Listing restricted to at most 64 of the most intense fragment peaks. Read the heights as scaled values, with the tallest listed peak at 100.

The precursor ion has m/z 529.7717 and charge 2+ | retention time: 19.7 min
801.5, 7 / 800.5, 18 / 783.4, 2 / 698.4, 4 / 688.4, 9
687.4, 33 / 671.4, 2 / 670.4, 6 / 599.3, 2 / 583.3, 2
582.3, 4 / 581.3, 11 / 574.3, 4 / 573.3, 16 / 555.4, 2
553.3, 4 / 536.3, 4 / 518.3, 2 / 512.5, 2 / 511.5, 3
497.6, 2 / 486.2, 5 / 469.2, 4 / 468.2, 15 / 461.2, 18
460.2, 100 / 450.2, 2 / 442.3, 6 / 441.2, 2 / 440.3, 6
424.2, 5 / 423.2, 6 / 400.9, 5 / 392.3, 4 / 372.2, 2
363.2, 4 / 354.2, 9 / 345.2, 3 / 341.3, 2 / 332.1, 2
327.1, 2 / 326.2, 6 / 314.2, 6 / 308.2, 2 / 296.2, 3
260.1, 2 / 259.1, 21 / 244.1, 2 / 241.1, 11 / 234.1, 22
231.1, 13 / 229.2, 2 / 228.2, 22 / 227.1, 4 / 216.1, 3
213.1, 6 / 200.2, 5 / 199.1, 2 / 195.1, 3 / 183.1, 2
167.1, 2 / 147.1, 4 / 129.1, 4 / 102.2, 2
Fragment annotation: y_1-H2O = 129.1, y_1 = 147.1, y_2-H2O = 216.1, a_2 = 231.1, y_2 = 234.1, b_2-H2O = 241.1, b_2 = 259.1, y_3-H2O = 345.2, b_3-H2O = 354.2, y_3 = 363.2, b_3 = 372.2, y_7²⁺ = 400.9, y_4-H2O = 442.3, y_4 = 460.2, y_4 M+1 = 461.2, b_4-H2O = 468.2, b_4 = 486.2, y_5 = 573.3, y_5 M+1 = 574.3, b_5-H2O = 581.3, b_5 = 599.3, y_6-NH3 = 670.4, y_6-NH3 M+1 = 671.4, y_6 = 687.4, y_6 M+1 = 688.4, y_7-NH3 = 783.4, y_7 = 800.5, y_7 M+1 = 801.5
Possible peptides:
#1 EEINIPESK | confident
Calculated mass: 1057.5292 Da
Mass error: -0.3 ppm
Intensity explained: 73%
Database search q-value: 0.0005
Protein's organism: Ruminiclostridium cellulolyticum
Neutral mass: 1057.529 Da
Residues whose order the peaks leave open: none

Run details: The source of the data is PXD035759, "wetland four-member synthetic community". The sample: organism: Ruminiclostridium cellulolyticum + Desulfovibrio vulgaris + Methanospirillum hungatei + Methanosaeta concilii; strain: H10 + Hildenborough + JF-1 + GP6; material: cells (quad-culture cell pellet); medium: modified VM medium with 10 g/L cellulose. Digestion of the proteins employed trypsin. Peptides were fragmented with HCD and the spectra were recorded on LTQ Orbitrap Elite. The fragment scans are low resolution (about ±0.5 m/z).